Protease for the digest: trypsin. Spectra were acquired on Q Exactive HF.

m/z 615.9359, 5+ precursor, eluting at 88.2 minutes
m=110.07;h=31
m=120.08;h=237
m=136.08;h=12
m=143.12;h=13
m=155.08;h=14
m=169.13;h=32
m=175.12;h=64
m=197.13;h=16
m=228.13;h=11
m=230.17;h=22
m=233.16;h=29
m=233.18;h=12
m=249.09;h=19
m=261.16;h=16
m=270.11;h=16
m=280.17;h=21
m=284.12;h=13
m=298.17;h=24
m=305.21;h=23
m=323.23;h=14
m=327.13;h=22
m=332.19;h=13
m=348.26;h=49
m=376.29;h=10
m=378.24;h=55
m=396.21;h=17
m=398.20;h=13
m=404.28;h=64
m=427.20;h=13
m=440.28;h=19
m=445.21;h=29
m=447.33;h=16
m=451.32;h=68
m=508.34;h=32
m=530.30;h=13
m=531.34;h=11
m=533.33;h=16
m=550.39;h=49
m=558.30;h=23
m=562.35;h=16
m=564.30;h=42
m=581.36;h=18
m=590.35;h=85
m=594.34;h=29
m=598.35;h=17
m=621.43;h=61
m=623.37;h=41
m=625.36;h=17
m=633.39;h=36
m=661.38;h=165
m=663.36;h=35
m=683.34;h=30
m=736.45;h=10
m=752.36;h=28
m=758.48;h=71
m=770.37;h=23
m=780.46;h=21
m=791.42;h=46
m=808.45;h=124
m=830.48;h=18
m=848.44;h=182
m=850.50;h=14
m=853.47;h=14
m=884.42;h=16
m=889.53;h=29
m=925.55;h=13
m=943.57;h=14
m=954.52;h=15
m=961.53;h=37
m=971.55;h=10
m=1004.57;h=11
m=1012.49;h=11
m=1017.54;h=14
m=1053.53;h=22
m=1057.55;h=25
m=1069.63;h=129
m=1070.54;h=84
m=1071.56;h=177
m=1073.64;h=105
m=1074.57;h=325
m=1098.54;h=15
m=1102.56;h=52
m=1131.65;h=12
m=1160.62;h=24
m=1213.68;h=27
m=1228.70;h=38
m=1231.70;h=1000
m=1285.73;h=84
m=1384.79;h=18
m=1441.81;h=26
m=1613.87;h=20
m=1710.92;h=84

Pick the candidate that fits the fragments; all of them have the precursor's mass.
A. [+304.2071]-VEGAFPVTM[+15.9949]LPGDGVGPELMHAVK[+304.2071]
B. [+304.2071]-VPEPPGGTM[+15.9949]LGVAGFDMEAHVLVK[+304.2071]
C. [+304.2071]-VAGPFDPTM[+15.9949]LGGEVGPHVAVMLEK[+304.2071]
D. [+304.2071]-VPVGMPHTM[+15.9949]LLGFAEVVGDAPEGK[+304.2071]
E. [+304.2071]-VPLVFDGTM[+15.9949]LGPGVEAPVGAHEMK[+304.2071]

A

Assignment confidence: 99%
Fragment ions: 110.07: imm(H); 120.08: imm(F); 270.11: int. PGD; 284.12: int. GPE; 305.21: whole tag; 327.13: int. PGDG; 376.29: a1; 404.28: b1; 445.21: int. PVTM[+15.9949]; 451.32: y1; 533.33: b2; 550.39: y2; 558.30: int. PVTM[+15.9949]L; 562.35: a3; 590.35: b3; 621.43: y3; 633.39: a4; 661.38: b4; 758.48: y4; 780.46: a5; 808.45: b5; 848.44: y22 3+; 889.53: y5; 1004.57: b7; 1131.65: y7; 1228.70: y8; 1285.73: y9; 1384.79: y10; 1441.81: y11; 1613.87: y13; 1710.92: y14